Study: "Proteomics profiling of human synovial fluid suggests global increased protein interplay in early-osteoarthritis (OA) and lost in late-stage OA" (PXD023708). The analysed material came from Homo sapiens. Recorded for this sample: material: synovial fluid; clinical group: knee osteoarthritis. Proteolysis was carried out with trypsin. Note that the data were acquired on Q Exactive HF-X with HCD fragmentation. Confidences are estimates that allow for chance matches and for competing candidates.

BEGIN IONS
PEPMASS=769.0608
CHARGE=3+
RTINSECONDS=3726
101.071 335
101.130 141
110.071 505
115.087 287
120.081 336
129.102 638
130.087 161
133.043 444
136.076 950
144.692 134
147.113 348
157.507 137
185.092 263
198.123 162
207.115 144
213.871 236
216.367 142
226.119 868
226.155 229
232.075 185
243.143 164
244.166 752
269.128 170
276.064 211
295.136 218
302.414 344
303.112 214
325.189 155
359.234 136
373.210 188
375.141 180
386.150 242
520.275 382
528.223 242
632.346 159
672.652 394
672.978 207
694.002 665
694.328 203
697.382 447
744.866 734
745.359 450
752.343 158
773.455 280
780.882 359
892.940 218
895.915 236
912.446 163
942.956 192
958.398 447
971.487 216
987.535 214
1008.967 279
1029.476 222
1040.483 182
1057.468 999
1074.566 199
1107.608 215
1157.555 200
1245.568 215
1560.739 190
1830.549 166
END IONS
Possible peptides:
* LIHGPNLYC[+57.0215]YSDVEKLNAAK - probable
Calculated mass: 2304.1573 Da
Precursor error: +1.4 ppm
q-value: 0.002
From protein: Hemopexin (HPX, P02790)
Residues: 427-446
Neutral mass: 2304.161 Da
Order not fixed by the main ion series: L1-H3, P5-N6, Y8-Y10, D12-V13, E14-A19
Labelled peaks:
  147.113 y1
  773.455 y7
  987.535 y9
  1074.566 y10
  1560.739 y13
  780.882 y13 2+
  942.956 y16 2+
  971.487 y17 2+
  632.346 b6
  129.102 y1-H2O
  130.087 y1-NH3
  325.189 PNL internal
  110.071 immonium H
  133.043 immonium C(cam)
  136.076 immonium Y